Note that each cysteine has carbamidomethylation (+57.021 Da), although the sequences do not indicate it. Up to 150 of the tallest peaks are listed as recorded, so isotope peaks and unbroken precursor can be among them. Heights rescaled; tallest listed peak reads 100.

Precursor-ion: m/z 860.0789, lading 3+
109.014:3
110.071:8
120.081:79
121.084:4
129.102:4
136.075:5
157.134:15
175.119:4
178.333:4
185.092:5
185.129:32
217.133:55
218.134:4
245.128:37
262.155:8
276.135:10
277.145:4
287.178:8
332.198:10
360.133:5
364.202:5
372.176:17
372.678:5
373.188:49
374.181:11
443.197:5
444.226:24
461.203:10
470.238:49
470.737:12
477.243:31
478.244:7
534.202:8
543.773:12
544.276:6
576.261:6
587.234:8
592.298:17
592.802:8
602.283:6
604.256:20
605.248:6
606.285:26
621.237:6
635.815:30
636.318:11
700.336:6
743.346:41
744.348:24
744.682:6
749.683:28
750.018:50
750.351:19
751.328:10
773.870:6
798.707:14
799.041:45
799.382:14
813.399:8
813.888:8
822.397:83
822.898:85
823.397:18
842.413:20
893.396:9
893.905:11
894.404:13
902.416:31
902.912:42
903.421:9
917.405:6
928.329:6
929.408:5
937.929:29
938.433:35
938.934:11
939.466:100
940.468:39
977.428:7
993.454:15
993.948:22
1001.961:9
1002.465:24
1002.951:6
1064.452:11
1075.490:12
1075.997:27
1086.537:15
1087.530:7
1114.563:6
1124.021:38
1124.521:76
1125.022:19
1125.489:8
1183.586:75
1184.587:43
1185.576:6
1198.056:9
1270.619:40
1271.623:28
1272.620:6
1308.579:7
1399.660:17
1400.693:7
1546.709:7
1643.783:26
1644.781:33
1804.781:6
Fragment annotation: y1 +R 175.12 | y5 477.24 | y6 +E 606.29 | y7 +H 743.35 | y7++ 372.18 | y8 +V 842.41 | y9 +P 939.47 | y9++ 470.24 | y10 +F 1086.54 | y10++ 543.77 | y11 +P 1183.59 | y11++ 592.30 | y12 +S 1270.62 | y12++ 635.82 | y13 +E 1399.66 | y13++ 700.34 | y14++ +F 773.87 | y15 +P 1643.78 | y15++ 822.40 | y16++ +C 902.42 | y17++ +A 937.93 | y18++ +Q 1001.96 | y19++ +F 1075.49 | y20++ +P 1124.02 | y20+++ 749.68 | y21+++ +F 798.71 | b2 +LA 185.13 | b3 +F 332.20 | y15-H2O++ 813.40 | y15-NH3++ 813.89 | y16-NH3++ 893.91 | y18-NH3++ 993.45 | a2 157.13 | int. SP 185.09 | int. FP-CO 217.13 | int. FP 245.13 | int. FQ 276.14 | int. QAC 360.13 | int. PFQ 373.19 | int. PFQA 444.23 | int. PFES 461.20 | int. CPFE 534.20 | int. PFQAC 604.26 | imm H 110.07 | imm F 120.08 | imm F M+1 121.08 | int. FP-CO M+1 218.13 | y7++ M+1 372.68 | y9++ M+1 470.74 | y5 M+1 478.24 | y10++ M+1 544.28 | y11++ M+1 592.80 | y12++ M+1 636.32 | y7 M+1 744.35 | y20+++ M+1 750.02 | y20+++ M+2 750.35 | y15++ M+1 822.90 | y15++ M+2 823.40 | y16-NH3++ M+1 894.40 | y16++ M+1 902.91 | y16++ M+2 903.42 | y17++ M+1 938.43 | y17++ M+2 938.93 | y9 M+1 940.47 | y18-NH3++ M+1 993.95 | y19++ M+1 1076.00 | y20++ M+1 1124.52 | y20++ M+2 1125.02 | y11 M+1 1184.59 | y12 M+1 1271.62 | y12 M+2 1272.62 | y15 M+1 1644.78
ID: LAFPFQACPFESPFPVHEGGSTR (confident, 99%)
Chemical formula: C119H168N30O33S
Monoisotopic mass: 2577.2111 Da
Explained intensity: 86%
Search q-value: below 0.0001
Neutral mass: 2577.215 Da

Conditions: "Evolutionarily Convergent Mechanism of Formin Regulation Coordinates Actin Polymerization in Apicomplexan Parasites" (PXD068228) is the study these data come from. This sample is of Toxoplasma gondii ME49 origin. Recorded for this sample: strain: ME49; extract: in-gel tryptic digest. The digesting enzyme was trypsin. The mass spectrometer used for acquisition was Orbitrap Eclipse.